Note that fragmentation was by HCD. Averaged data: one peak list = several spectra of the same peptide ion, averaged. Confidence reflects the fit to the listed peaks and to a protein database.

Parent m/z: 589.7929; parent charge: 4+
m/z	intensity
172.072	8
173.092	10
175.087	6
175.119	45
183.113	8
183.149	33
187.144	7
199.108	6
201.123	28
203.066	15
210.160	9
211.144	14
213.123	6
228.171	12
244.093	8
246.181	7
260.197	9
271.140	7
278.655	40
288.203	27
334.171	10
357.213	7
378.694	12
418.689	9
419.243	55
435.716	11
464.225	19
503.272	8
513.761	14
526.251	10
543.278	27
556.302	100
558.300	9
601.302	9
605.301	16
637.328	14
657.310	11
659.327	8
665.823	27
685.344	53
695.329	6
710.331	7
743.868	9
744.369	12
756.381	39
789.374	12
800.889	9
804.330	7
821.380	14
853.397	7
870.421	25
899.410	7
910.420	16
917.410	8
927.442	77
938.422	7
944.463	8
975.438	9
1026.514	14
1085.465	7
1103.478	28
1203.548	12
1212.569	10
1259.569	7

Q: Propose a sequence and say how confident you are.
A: KVEADC[+57.0215]RATLGEVGNAEHMLR
P(correct): 0.99

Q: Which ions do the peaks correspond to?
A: 175.119 y1, 288.203 y2, 419.243 y3, 556.302 y4, 278.655 y4++, 685.344 y5, 756.381 y6, 378.694 y6++, 870.421 y7, 435.716 y7++, 927.442 y8, 464.225 y8++, 1026.514 y9, 513.761 y9++, 1212.569 y11, 605.301 y16+++, 710.331 y19+++, 228.171 b2, 357.213 b3, 543.278 b5, 601.302 b11++, 665.823 b12++, 743.868 b14++, 800.889 b15++, 334.171 y5-H2O++, 853.397 y7-NH3, 910.420 y8-NH3, 210.160 b2-H2O, 211.144 b2-NH3, 526.251 b5-NH3, 657.310 b12-NH3++, 172.072 int GN, 173.092 int AT, 271.140 int VGN, 744.369 b14++ M+1

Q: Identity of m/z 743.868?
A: Ion: b14++. m/z: 743.868. Corresponds to the first 14 residues (KVEADCRATLGEVG), charge 2+.

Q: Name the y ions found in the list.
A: y1, y2, y3, y4, y5, y6, y7, y8, y9, y11, y16 and y19.

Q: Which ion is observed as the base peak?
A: That's y4 at m/z 556.302, in other words the last 4 residues (HMLR), charge 1+.